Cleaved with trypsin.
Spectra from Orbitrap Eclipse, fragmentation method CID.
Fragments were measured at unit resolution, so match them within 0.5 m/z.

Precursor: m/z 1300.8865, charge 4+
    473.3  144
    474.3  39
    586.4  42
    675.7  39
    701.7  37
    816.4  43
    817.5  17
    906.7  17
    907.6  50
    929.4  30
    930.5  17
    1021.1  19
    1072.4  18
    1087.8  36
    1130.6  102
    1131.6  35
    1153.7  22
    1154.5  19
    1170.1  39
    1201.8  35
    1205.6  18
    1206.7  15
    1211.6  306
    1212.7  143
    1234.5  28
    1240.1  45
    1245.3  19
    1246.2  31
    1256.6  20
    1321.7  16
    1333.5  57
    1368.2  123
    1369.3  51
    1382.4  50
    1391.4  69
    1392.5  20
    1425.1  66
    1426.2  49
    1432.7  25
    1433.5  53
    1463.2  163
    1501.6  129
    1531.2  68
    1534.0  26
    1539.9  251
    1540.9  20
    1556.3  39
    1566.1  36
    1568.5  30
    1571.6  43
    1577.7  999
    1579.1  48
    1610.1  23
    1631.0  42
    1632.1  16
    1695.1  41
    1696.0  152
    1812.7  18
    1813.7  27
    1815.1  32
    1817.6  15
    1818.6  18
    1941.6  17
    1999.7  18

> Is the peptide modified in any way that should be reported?
Yes - a TMT 6/10/11-plex tag on the N-terminus, oxidation on M33 and a TMT 6/10/11-plex tag on K40.

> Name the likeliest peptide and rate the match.
(tmt)-RITVEEALAHPYLEQYYDPTDEPVAEEPFTFDM(ox)ELDDLPK(tmt) (99%)

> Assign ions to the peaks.
| m/z | ion |
|---|---|
| 473.3 | y2 |
| 474.3 | y2 iso1 |
| 586.4 | y3 |
| 816.4 | y5 |
| 817.5 | y5 iso1 |
| 1130.6 | b27^3+ |
| 1153.7 | b17^2+ |
| 1205.6 | y8 |
| 1206.7 | y8 iso1 |
| 1211.6 | b29^3+ or b18^2+ |
| 1368.2 | b21^2+ |
| 1501.6 | y36^3+ |

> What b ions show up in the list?
b17, b21 and b27.

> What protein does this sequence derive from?
Mitogen-activated protein kinase 3 (Mapk3, Q63844), residues 319 to 358.

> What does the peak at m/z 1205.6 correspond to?
Peak m/z 1205.6 -> y8: the last 8 residues (MELDDLPK), charge 1+.